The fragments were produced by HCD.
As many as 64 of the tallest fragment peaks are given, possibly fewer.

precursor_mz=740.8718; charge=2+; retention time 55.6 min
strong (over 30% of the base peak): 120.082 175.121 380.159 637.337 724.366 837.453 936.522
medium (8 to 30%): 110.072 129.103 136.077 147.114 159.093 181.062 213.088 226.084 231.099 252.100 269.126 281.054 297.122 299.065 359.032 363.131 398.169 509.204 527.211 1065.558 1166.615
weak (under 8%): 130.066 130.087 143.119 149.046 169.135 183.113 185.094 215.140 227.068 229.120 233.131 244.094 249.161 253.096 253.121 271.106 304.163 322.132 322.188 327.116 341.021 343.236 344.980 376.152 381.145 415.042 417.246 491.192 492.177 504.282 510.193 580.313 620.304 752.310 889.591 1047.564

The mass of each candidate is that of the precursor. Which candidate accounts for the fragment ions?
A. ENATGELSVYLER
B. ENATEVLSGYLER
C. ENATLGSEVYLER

B
Per candidate, the matched b and y ions number 7 for A, 11 for B and 7 for C.

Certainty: 99%
Interpreted peaks: imm Y at 136.077; y1 at 175.121; internal-TE-H2O at 213.088; b2-H2O at 226.084; b2-NH3 at 227.068; internal-EV at 229.120; internal-TE at 231.099; b2 at 244.094; b3-H2O at 297.122; y2 at 304.163; b4-H2O at 398.169; y3 at 417.246; b5-H2O at 527.211; y4 at 580.313; y5-NH3 at 620.304; y5 at 637.337; y6 at 724.366; y7 at 837.453; y8 at 936.522; y9-H2O at 1047.564; y9 at 1065.558; y10 at 1166.615